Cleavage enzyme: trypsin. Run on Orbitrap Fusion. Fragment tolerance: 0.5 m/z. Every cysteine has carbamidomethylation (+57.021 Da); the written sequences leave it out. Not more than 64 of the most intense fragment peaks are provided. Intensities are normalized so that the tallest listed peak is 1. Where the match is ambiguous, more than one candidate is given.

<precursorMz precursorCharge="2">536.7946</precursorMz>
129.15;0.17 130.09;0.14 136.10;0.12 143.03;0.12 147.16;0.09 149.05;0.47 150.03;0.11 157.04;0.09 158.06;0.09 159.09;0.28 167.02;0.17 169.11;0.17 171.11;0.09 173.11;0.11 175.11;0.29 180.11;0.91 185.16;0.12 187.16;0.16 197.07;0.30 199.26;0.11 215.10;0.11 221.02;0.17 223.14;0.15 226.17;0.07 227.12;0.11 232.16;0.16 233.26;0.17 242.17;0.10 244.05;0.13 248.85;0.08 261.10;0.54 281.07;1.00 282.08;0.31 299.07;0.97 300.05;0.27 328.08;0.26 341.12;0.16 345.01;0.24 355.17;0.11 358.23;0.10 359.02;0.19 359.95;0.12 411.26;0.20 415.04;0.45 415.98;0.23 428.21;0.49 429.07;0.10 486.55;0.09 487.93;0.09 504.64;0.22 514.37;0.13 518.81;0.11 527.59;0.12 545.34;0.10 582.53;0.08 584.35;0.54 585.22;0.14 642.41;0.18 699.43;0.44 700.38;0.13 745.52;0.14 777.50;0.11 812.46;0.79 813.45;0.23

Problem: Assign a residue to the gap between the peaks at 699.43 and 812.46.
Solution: Difference 113.03, in line with leucine or isoleucine (L/I) (residue mass 113.08).

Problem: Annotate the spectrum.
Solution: 812.46 -> y8, 584.35 -> y6, 261.10 -> b2, 428.21 -> y4, 699.43 -> y7, 175.11 -> y1, 813.45 -> y8 M+1, 411.26 -> y4-NH3, 232.16 -> y2, 585.22 -> y6 M+1, 700.38 -> y7 M+1, 215.10 -> y2-NH3, 429.07 -> y4 M+1

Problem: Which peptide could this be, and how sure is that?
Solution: LM(ox)IDGVPVGR, 99%

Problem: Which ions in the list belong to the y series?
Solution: y1, y2, y4, y6, y7 and y8.

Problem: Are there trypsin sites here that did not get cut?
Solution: Count: 0.